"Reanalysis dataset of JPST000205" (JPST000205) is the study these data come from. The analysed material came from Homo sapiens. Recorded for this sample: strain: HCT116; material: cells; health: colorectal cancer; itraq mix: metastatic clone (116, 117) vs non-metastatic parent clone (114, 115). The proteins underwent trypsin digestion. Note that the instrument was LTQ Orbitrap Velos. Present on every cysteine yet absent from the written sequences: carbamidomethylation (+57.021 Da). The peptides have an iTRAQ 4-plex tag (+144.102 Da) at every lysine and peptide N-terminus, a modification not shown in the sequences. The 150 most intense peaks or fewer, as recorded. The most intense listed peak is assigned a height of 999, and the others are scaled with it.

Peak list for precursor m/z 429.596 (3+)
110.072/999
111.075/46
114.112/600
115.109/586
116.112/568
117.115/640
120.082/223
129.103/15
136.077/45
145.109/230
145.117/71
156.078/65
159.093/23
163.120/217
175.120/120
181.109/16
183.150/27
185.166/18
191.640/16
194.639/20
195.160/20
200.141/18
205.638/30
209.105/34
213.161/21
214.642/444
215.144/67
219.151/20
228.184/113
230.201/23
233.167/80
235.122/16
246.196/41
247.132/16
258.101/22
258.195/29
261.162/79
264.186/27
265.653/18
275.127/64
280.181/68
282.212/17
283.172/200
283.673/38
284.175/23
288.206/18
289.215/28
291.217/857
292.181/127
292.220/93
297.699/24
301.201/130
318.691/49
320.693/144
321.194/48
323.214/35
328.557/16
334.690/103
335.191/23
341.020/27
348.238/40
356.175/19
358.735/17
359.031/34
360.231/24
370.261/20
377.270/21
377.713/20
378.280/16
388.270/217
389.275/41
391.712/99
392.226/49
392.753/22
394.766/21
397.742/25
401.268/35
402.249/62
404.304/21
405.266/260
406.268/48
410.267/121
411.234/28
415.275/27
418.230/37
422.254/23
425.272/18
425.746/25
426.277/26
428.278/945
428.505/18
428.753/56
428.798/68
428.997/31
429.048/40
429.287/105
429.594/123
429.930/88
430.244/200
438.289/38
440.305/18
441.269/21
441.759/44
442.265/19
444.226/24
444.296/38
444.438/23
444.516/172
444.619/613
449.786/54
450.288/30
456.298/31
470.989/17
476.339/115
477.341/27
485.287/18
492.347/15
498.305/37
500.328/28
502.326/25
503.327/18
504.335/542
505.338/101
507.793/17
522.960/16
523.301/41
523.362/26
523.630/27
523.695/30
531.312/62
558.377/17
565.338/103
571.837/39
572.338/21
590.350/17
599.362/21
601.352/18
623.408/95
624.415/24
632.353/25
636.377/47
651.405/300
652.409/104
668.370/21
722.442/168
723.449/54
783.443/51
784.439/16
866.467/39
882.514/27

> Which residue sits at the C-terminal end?
K (lysine).

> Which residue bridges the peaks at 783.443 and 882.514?
The separation is 99.071, consistent with valine (V) at residue mass 99.068.

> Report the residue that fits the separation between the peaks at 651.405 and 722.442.
Measured gap 71.037 versus residue mass 71.037: a match to alanine (A).

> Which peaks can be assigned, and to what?
110.072: imm H
291.217: y1
117.115: reporter ion
114.112: reporter ion
115.109: reporter ion
116.112: reporter ion
504.335: b3
214.642: y2^2+
651.405: b4
405.266: b2
120.082: imm F
283.172: y3^2+
722.442: b5
292.181: b1
429.594: precursor^3+
410.267: y2-18
476.339: a3
652.409: b4 isotope
565.338: y3
505.338: b3 isotope
623.408: a4
292.220: y1 isotope
429.930: precursor^3+ isotope
215.144: y2^2+ isotope
275.127: internal-HH
723.449: b5 isotope
783.443: y5
392.226: y5^2+
318.691: y4^2+
406.268: b2 isotope
636.377: y4
111.075: imm H isotope
441.759: y6^2+
283.673: y3^2+ isotope
498.305: y7^2+
209.105: internal-AH
264.186: a1
882.514: y6
477.341: a3 isotope
624.415: a4 isotope
360.231: internal-LVF
284.175: y3^2+ 2nd isotope
377.270: a2
213.161: internal-LV
356.175: internal-FAH
185.166: internal-LV-28
784.439: y5 isotope
247.132: internal-HH-28
181.109: internal-AH-28

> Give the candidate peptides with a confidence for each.
1. FLVFAHHK [strong]

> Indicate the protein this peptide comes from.
SWI/SNF-related matrix-associated actin-dependent regulator of chromatin subfamily A-like protein 1 (SMARCAL1, Q9NZC9), residues 728 to 735.

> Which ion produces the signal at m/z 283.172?
m/z 283.172 is assigned as y3^2+, that is, the last 3 residues (HHK), charge 2+.